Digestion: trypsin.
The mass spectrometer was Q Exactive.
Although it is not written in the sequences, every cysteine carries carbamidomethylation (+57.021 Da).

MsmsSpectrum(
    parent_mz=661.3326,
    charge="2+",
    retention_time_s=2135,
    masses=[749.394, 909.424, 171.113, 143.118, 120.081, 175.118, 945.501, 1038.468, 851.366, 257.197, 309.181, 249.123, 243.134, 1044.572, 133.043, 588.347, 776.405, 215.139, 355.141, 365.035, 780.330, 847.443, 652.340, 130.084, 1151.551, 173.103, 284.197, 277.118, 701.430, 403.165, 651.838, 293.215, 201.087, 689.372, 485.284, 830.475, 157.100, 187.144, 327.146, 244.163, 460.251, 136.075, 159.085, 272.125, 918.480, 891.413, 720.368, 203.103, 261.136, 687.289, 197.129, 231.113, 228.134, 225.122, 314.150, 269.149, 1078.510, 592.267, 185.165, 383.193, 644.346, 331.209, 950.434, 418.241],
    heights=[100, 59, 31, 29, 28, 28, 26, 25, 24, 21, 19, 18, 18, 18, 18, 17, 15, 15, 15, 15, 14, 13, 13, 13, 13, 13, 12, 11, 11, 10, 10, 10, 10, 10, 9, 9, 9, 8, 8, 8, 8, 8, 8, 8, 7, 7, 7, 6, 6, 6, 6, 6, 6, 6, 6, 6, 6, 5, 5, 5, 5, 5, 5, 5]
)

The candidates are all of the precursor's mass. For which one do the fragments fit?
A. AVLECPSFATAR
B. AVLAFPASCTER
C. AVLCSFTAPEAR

Answer: A
Matched b and y ions by option: 9 for A, 5 for B and 6 for C.

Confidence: very strong
Peak assignments: 120.081 imm F | 133.043 imm C(cam) | 143.118 a2 | 171.113 b2 | 175.118 y1 | 284.197 b3 | 403.165 int LEC | 418.241 y4 | 652.340 y6 | 749.394 y7 | 891.413 y8-18 | 909.424 y8 | 1038.468 y9 | 1151.551 y10